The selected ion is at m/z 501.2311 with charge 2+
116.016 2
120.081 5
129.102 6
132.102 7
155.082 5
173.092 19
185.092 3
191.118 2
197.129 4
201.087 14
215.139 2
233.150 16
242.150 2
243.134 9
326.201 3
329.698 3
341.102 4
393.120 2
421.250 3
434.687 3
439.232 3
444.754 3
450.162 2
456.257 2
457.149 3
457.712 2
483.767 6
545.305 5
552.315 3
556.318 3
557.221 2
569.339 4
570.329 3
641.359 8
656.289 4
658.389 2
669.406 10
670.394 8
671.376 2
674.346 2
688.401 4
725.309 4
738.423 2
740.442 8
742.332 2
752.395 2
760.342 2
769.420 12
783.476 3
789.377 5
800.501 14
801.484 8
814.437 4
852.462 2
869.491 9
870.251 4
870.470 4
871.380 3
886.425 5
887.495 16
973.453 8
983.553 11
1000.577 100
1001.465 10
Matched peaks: 545.305 y5, 674.346 y6 +E, 789.377 y7 +D, 886.425 y8 +P, 457.149 b4, 201.087 y2-H2O, 185.092 a2
Call: DPDELRGEA (possible, 60%); DPDEGEARL (unlikely, 15%)
Measured neutral mass: 1000.448 Da
Probable co-eluting peptide: AELKQAQTL [z=2] - 132.102 y1, 233.150 y2, 570.329 b5, 641.359 b6, 688.401 y6, 769.420 b7, 801.484 y7, 870.470 b8

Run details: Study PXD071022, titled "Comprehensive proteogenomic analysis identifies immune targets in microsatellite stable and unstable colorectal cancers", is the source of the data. The biological source of the sample is Homo sapiens. Sample conditions: material: primary tumor tissue (large intestine); clinical group: colorectal adenocarcinoma; extract: HLA class I peptides (W6/32 immunoprecipitation). Digestion enzyme: none used. Data were collected on Orbitrap Ascend.